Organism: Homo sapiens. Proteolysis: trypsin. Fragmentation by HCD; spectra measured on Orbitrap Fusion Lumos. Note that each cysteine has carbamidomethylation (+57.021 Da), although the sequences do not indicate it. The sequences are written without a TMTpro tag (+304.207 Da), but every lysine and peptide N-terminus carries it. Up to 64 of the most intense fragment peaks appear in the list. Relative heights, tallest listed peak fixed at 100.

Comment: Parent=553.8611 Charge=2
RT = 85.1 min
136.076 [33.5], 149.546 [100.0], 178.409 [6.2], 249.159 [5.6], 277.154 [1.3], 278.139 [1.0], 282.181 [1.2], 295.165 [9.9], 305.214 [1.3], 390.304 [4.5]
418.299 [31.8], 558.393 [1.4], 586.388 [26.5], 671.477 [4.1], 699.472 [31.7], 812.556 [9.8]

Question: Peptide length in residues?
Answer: A total of 7 residues.

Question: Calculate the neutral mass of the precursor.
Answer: The m/z less the proton mass (1.00728), all multiplied by 2, is 1105.708 Da.

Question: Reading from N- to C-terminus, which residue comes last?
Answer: L/I, that is, leucine or isoleucine.

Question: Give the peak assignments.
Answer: 295.165 y2, 418.299 b1, 586.388 b3, 699.472 b4, 812.556 b5, 277.154 y2-H2O, 390.304 a1, 558.393 a3, 671.477 a4, 282.181 int PAI, 136.076 imm. Y, 305.214 cleaved tag

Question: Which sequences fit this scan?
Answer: IPAILYL
Est. probability: 0.95